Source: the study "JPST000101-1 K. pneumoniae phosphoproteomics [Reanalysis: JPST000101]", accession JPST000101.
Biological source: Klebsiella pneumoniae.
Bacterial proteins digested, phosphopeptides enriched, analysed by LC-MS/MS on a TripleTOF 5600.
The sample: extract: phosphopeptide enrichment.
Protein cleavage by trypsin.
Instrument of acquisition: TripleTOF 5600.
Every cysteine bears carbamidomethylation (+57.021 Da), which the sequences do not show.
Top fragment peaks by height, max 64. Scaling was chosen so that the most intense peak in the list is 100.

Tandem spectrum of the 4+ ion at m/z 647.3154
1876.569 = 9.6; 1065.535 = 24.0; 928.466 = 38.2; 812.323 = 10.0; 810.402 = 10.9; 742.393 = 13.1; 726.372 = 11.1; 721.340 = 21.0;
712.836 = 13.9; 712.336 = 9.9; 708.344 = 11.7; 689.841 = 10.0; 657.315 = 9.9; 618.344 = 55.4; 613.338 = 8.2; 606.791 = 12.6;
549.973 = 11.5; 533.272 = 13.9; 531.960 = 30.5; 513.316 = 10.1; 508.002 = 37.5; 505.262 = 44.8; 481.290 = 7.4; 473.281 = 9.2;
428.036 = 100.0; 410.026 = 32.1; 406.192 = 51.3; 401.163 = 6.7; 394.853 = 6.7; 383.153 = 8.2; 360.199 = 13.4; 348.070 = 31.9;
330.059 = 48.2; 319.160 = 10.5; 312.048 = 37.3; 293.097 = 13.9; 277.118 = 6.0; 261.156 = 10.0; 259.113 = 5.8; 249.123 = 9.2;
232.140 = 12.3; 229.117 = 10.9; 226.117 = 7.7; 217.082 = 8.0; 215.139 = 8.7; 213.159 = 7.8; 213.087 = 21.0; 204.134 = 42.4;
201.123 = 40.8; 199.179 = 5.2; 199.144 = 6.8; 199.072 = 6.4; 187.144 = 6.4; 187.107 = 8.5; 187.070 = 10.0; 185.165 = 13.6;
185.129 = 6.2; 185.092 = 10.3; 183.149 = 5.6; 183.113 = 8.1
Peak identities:
204.134: y2 +GK
319.160: y3 +D
406.192: y4 +S
505.262: y5 +V
618.344: y6 +L
481.290: b4
742.393: b6 +FN
928.466: b7 +W
1065.535: b8 +H
533.272: b8++
606.791: b9++ +M(ox)
657.315: b10++ +T
721.340: b11++ +Q
187.107: y2-NH3
232.140: b4-H2O++
712.336: b11-H2O++
712.836: b11-NH3++
Suggested sequence: RPNLFNWHM(ox)TQPDESVLVSDGK, probability 99%
Elemental formula: C113H172N32O36S | Mass error: -0.3 ppm | Share of listed intensity explained: 36% | Bonds covered: 12 of 21 | Taxon: Klebsiella pneumoniae | Observed mass: 2585.232 Da | Stretches of unproven order: R1-L4, F5-N6, P12-V16, G21-K22